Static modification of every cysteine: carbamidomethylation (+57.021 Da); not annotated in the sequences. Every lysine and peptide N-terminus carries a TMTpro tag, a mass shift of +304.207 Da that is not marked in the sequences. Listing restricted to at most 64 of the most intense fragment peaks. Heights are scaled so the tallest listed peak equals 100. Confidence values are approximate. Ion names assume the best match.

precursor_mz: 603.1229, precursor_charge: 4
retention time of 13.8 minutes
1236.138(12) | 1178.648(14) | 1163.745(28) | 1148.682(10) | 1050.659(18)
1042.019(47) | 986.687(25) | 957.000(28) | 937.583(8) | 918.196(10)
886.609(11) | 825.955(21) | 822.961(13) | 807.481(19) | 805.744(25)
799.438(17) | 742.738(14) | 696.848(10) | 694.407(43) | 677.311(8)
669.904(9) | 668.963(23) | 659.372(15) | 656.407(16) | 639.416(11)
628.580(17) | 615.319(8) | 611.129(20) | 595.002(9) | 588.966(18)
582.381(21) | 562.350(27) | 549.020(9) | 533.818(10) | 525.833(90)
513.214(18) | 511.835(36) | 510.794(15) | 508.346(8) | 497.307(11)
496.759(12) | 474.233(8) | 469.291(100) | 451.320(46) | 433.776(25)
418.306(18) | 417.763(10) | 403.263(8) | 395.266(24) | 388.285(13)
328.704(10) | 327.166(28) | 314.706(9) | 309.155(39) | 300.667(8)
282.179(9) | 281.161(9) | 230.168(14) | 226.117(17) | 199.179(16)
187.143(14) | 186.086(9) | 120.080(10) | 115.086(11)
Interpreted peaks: 451.320 [y(1) +K] | 694.407 [y(3) +DQ] | 807.481 [y(4) +L] | 656.407 [b(3) +THL] | 328.704 [b(3)^2] | 433.776 [b(5)^2 +PL] | 937.583 [b(6) +A] | 469.291 [b(6)^2] | 1050.659 [b(7) +L] | 525.833 [b(7)^2] | 1163.745 [b(8) +L] | 582.381 [b(8)^2] | 562.350 [y(2)-NH3] | 282.179 [internal PLA] | 309.155 [internal PQT-H2O] | 327.166 [internal PQT] | 395.266 [internal LPLA] | 508.346 [internal PLALL]
Suggested sequence: THLPLALLPQTLLDQK
Confidence: 99%
Chemical formula: C99[13C]14H191N23[15N]4O29 | Explained intensity: 45% | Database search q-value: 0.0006

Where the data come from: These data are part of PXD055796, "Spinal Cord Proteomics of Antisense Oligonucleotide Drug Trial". The biological source of the sample is Homo sapiens. Urea lysis, LysC/trypsin digestion, HLB desalting, TMT labelling with a pooled internal standard per batch, high-pH reversed-phase offline fractionation, nano C18 180-min gradient, data-dependent HCD MS/MS on Orbitrap Astral. The protein sample was treated with trypsin for digestion. Spectra were recorded on Orbitrap Astral using HCD fragmentation.